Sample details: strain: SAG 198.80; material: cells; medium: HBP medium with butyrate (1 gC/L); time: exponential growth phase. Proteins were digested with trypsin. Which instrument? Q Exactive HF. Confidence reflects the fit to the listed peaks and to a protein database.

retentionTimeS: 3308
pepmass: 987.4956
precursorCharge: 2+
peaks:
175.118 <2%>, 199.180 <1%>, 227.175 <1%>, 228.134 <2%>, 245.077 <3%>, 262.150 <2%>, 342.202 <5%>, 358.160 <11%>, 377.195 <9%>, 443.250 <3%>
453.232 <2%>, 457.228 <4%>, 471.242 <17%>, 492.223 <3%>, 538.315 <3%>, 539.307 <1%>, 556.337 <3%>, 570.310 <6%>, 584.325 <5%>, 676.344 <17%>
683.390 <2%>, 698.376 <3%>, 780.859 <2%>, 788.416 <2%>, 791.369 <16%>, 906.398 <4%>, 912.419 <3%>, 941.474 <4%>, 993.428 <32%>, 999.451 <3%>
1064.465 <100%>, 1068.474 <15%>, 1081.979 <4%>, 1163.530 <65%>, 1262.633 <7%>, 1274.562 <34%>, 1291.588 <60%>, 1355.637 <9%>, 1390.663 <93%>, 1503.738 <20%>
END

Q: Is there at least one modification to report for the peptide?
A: The answer is no.

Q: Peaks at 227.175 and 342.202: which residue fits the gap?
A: The residue mass of aspartate (D) is 115.027, which matches the gap of 115.027.

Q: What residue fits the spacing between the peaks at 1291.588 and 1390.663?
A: The gap is 99.075, which matches valine (V), residue mass 99.068.

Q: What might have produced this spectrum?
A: ILDEIVQVASDDAIDMAR
Estimated confidence: 99%

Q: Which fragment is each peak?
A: 175.118 is y1; 199.180 is a2; 227.175 is b2; 228.134 is internal VQ; 245.077 is internal DE; 342.202 is b3; 358.160 is internal LDE; 377.195 is y3; 443.250 is a4; 453.232 is b4-H2O; 457.228 is internal DEIV; 471.242 is b4; 492.223 is y4; 584.325 is b5; 676.344 is y6; 683.390 is b6; 791.369 is y7; 906.398 is y8; 993.428 is y9; 1064.465 is y10; 1163.530 is y11; 1274.562 is y12-NH3; 1291.588 is y12; 1390.663 is y13; 1503.738 is y14